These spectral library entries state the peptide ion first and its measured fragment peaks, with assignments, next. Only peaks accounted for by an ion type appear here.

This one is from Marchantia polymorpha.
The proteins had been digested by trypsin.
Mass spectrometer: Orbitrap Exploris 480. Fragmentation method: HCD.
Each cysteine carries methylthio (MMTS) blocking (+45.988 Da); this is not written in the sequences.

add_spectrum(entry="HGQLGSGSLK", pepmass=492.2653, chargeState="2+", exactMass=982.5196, mzs=np.array([129.102,846.467,195.087,147.113,130.086,724.336,706.326,548.303,661.388,323.146,305.135,171.113,436.229,260.196,167.093,789.446,637.304,772.421,483.264,819.410,306.119,809.425,837.423,347.229,828.457,580.284,404.250,696.342,186.087,483.758,619.294,408.234,771.431,353.666]), intensities=np.array([100,88,87,85,61,55,42,35,29,28,26,23,22,20,20,18,18,15,14,14,13,13,11,10,10,9,9,8,8,8,8,8,7,7]), ann=["y1-H2O","y9","b2","y1","y1-NH3","b8","b8-H2O","y6","y7","b3","b3-H2O","internal LG","b4","y2","a2","y8","b7","y8-NH3","parent-H2O(2+)","b9-H2O","b3-NH3","a9","b9","y3","y9-H2O","b6","y4","a8","internal GQ","parent-NH3(2+)","b7-H2O","a4","y8-H2O","b8-H2O(2+)"])
How sure: near certain